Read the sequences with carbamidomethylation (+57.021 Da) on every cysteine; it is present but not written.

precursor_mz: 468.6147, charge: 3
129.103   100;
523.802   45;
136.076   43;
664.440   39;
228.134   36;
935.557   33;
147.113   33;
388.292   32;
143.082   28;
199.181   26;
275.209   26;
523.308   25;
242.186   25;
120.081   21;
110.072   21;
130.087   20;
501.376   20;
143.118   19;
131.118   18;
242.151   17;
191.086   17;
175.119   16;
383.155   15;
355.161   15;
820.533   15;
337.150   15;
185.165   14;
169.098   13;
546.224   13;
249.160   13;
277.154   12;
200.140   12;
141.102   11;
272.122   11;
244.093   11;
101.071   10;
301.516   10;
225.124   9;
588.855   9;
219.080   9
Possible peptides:
1. GGLIQDGVYILKK (confidence 99%)
Order taken from the database: G1-L3, I4-Q5, G7-V8
What each peak is:
- 147.113: y1
- 275.209: y2
- 388.292: y3
- 501.376: y4
- 664.440: y5
- 820.533: y7
- 935.557: y8
- 588.855: y10++
- 228.134: b3
- 129.103: y1-H2O
- 130.087: y1-NH3
- 523.308: y9-H2O++
- 523.802: y9-NH3++
- 200.140: a3
- 242.151: IQ internal
- 242.186: LK internal
- 244.093: QD internal
- 249.160: YI-CO internal
- 272.122: DGV internal
- 277.154: YI internal
- 101.071: imm(Q)
- 136.076: imm(Y)

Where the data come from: Sample origin: Streptomyces peucetius subsp. caesius. The proteins were cleaved with trypsin. Peptides were fragmented with HCD and the spectra were recorded on Q Exactive HF.